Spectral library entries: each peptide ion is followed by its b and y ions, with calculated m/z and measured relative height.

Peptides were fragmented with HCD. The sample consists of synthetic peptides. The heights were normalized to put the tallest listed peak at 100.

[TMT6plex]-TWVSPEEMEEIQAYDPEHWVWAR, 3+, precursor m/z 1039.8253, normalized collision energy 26
175.119	14	y1
427.725	14	y6++
432.235	29	y3
531.304	29	y4
540.772	100	y8++
598.286	14	y9++
616.366	43	b3
679.817	14	y10++
703.398	43	b4
715.336	29	y11++
717.383	29	y5
779.365	14	y12++
835.907	14	y13++
929.493	14	b6
1058.536	43	b7
1080.537	86	y8
1189.576	14	b8
1195.564	29	y9
1318.619	14	b9
1343.620	14	b20++
1358.628	29	y10
1429.665	14	y11
1447.661	29	b10

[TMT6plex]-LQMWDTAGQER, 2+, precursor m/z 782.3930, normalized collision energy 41
175.119	79	y1
304.162	5	y2
343.254	65	b1
432.220	5	y3
471.313	71	b2
489.242	10	y4
560.279	19	y5
602.353	40	b3
661.326	100	y6
776.353	10	y7
788.433	15	b4
903.460	49	b5
962.433	13	y8
1004.507	12	b6
1075.544	5	b7
1093.473	12	y9
1132.566	10	b8
1221.532	6	y10
1389.667	4	b10

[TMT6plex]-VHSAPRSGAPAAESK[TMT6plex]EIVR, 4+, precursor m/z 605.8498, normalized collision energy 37
175.119	80	y1
233.652	7	b2++
277.168	13	b3++
312.687	7	b4++
329.239	33	b1
387.271	20	y3
439.264	20	b6++
443.596	7	y10+++
466.298	13	b2
480.806	47	y6++
546.809	33	b9++
553.330	20	b3
580.845	7	y8++
599.678	13	y15+++
616.364	13	y9++
623.357	7	y16+++
624.367	40	b4
630.854	33	b11++
635.695	20	b15+++
652.367	27	y17+++
664.890	60	y10++
666.373	27	b12++
678.709	100	b16+++
698.054	80	y18+++
716.404	47	b17+++
728.920	20	y12++
730.894	27	b13++
749.427	73	b18+++
772.436	40	y13++
774.410	7	b14++
978.047	7	y17++

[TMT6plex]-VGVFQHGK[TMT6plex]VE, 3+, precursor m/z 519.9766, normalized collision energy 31
148.060	1	y1
247.129	1	y2
329.239	4	b1
386.260	4	b2
399.737	83	y5++
449.261	40	b6++
463.766	5	y6++
477.772	25	b7++
485.328	56	b3
537.301	5	y7++
604.387	19	y3
615.346	4	y9++
632.397	44	b4
661.408	100	y4
760.456	70	b5
798.467	30	y5
926.526	2	y6

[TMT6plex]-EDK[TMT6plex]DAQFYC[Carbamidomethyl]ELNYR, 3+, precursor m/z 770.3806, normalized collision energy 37
175.119	47	y1
338.182	12	y2
359.213	69	b1
416.252	6	b3++
427.695	2	y6++
452.225	10	y3
473.766	100	b4++
474.240	43	b2
509.284	20	b5++
565.309	34	y4
573.314	82	b6++
646.848	56	b7++
694.352	13	y5
728.380	28	b8++
808.395	18	b9++
854.383	26	y6
872.916	29	b10++
918.451	22	y12++
929.458	5	b11++
946.525	10	b4
975.964	8	y13++
986.480	6	b12++
1017.446	27	y7
1145.620	5	b6
1164.514	24	y8
1292.573	9	y9
1363.610	40	y10
1455.752	3	b8
1478.637	6	y11

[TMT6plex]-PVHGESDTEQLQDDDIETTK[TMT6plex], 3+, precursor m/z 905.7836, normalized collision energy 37
282.179	3	b3++
310.690	4	b4++
375.211	12	b5++
376.276	57	y1
418.727	6	b6++
426.291	18	b2
476.240	28	b7++
477.323	55	y2
526.764	13	b8++
563.350	23	b3
578.371	87	y3
591.285	32	b9++
620.372	5	b4
655.315	37	b10++
707.414	100	y4
711.857	7	b11++
749.414	13	b5
775.886	3	b12++
820.498	36	y5
832.415	1	y12++
836.446	5	b6
935.525	21	y6
948.426	7	b15++
951.473	21	b7
1050.552	22	y7
1052.521	7	b8
1165.579	33	y8
1181.564	21	b9
1293.637	17	y9
1309.622	11	b10
1406.721	7	y10
1422.706	4	b11

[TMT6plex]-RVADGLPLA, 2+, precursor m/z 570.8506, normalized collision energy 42
203.139	31	y2
300.192	44	y3
336.206	98	b4++
364.716	96	b5++
386.271	13	b1
421.258	80	b6++
469.785	100	b7++
485.340	6	b2
526.327	12	b8++
556.377	7	b3
671.404	68	b4
728.425	76	b5
841.509	84	b6

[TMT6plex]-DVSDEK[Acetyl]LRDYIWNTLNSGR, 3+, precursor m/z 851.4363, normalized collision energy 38
175.119	34	y1
232.140	7	y2
319.172	12	y3
345.197	51	b1
433.215	14	y4
444.266	16	b2
473.240	9	b6++
529.782	5	b7++
531.298	7	b3
546.299	15	y5
607.833	21	b8++
646.325	84	b4
647.347	39	y6
665.346	44	b9++
746.878	24	b10++
747.876	10	y12++
761.390	30	y7
775.367	28	b5
803.420	46	b11++
804.418	19	y13++
889.471	31	y14++
896.459	20	b12++
945.473	43	b6
947.469	55	y8
953.481	33	b13++
953.992	100	y15++
1004.005	17	b14++
1011.506	8	y16++
1055.022	14	y17++
1058.557	9	b7
1060.553	25	y9
1104.556	34	y18++
1117.568	6	b16++
1189.595	13	b18++
1223.617	30	y10
1338.644	15	y11

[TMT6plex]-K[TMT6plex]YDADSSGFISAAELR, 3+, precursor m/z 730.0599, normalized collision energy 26
175.119	19	y1
288.203	28	y2
294.218	3	b1++
433.263	87	b3++
468.781	10	b4++
488.283	4	y4
525.783	10	y10++
526.295	100	b5++
559.320	9	y5
569.811	17	b6++
613.327	22	b7++
641.838	23	b8++
646.352	29	y6
715.372	53	b9++
759.436	18	y7
771.914	29	b10++
815.430	12	b11++
850.948	12	b12++
886.467	16	b13++
906.504	10	y8
950.988	41	b14++
963.526	10	y9
1007.530	14	b15++
1050.558	10	y10
1051.582	5	b5
1137.590	38	y11
1252.617	4	y12
1323.654	28	y13